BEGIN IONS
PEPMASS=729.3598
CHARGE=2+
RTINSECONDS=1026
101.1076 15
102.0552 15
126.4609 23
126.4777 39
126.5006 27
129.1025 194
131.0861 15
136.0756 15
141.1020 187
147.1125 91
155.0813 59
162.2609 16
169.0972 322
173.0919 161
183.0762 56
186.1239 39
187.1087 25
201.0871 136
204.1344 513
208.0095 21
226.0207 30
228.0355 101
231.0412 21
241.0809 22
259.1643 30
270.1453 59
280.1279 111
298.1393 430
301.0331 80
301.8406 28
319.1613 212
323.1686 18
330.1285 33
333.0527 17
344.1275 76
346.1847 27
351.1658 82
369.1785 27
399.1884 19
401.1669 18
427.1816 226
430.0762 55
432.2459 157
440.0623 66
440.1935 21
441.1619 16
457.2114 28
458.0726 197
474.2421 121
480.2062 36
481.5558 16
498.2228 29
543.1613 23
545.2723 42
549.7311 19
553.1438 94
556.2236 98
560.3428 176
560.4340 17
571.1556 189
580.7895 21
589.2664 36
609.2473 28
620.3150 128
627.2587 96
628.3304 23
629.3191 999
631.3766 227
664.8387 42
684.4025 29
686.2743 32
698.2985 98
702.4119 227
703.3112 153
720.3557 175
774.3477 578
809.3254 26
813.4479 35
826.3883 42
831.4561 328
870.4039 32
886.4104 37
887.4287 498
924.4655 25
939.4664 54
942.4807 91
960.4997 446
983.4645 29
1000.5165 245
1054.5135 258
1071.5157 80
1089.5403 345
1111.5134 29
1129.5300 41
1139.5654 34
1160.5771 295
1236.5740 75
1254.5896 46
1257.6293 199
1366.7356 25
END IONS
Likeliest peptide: EAPAEEEAAKIDGK - 0.99
Modified residues: none; Formula: C61H100N16O25; Monoisotopic mass: 1456.7046 Da; Explained intensity: 66%; Protein's organism: Sordaria macrospora; Observed mass: 1456.705 Da
Assignments: 101.1076 [immonium K] | 102.0552 [a1] | 129.1025 [y1-18] | 141.1020 [internal AP-28] | 147.1125 [y1] | 169.0972 [internal AP] | 173.0919 [a2] | 183.0762 [b2-18] | 186.1239 [y2-18] | 187.1087 [y2-17] | 201.0871 [b2] | 204.1344 [y2] | 270.1453 [a3] | 280.1279 [b3-18] | 298.1393 [b3] | 319.1613 [y3] | 330.1285 [internal AEE] | 351.1658 [b4-18] | 369.1785 [b4] | 401.1669 [internal EEAA] | 427.1816 [internal PAEE] | 432.2459 [y4] | 480.2062 [b5-18] | 498.2228 [b5] | 545.2723 [y10(2+)] | 556.2236 [internal PAEEE] | 560.3428 [y5] | 580.7895 [y11(2+)] | 609.2473 [b6-18] | 620.3150 [y12-18(2+)] | 627.2587 [b6] | 629.3191 [y12(2+)] | 631.3766 [y6] | 664.8387 [y13(2+)] | 684.4025 [y7-18] | 702.4119 [y7] | 720.3557 [parent-18(2+)] | 809.3254 [b8-18] | 813.4479 [y8-18] | 831.4561 [y8] | 942.4807 [y9-18] | 960.4997 [y9] | 1089.5403 [y10] | 1139.5654 [b11] | 1160.5771 [y11] | 1236.5740 [b12-18] | 1254.5896 [b12] | 1257.6293 [y12]

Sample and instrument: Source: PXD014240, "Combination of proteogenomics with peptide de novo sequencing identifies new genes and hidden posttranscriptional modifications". Sampled organism(s): Sordaria macrospora. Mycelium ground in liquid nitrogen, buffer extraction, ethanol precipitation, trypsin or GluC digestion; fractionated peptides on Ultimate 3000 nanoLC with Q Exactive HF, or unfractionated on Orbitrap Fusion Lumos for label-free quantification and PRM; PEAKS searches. Experimental condition: strain: R19027 (wild type); genotype: wild type; genome: PRJNA391581; material: mycelium; time: 7 days; medium: BMM liquid medium; method: trypsin digestion, pH 8. Peptides were generated by digestion with trypsin.